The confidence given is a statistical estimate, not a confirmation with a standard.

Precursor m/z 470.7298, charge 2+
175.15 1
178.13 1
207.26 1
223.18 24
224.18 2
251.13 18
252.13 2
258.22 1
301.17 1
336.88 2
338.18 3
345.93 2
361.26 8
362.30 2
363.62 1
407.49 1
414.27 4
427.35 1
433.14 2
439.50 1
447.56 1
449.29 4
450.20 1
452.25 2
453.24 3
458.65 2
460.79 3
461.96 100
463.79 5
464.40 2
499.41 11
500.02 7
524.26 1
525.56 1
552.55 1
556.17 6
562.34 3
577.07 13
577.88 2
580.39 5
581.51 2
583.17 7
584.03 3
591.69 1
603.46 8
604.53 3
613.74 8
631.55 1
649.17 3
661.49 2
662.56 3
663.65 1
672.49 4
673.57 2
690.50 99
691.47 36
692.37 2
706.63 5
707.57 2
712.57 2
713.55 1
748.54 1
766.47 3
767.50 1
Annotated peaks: a2 = 223.18, b2 = 251.13, b3 = 338.18, y2 = 361.26, y2 M+1 = 362.30, b4-H2O = 449.29, b4-H2O M+1 = 450.20, prec-H2O++ = 461.96, b5-H2O = 562.34, b5 = 580.39, b5 M+1 = 581.51, y4 = 603.46, y4 M+1 = 604.53, y5-H2O = 672.49, y5 = 690.50, y5 M+1 = 691.47, b6 = 766.47, b6 M+1 = 767.50
Candidate sequences: {"SYSELWR": "95%"}
Modifications: none
Chemical formula: C43H61N11O13
Calculated mass: 939.4450 Da
Cleavages seen: 4 of 6
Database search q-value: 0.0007

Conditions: Sample from Selaginella moellendorffii. Sample details: run type: fraction series; material: green tissue; extract: native protein extract, size exclusion chromatography; fraction: SEC fraction 26. Proteolysis: trypsin. Instrument for these spectra: Orbitrap Fusion Lumos. Low-resolution MS/MS; allow 0.5 m/z on fragment masses.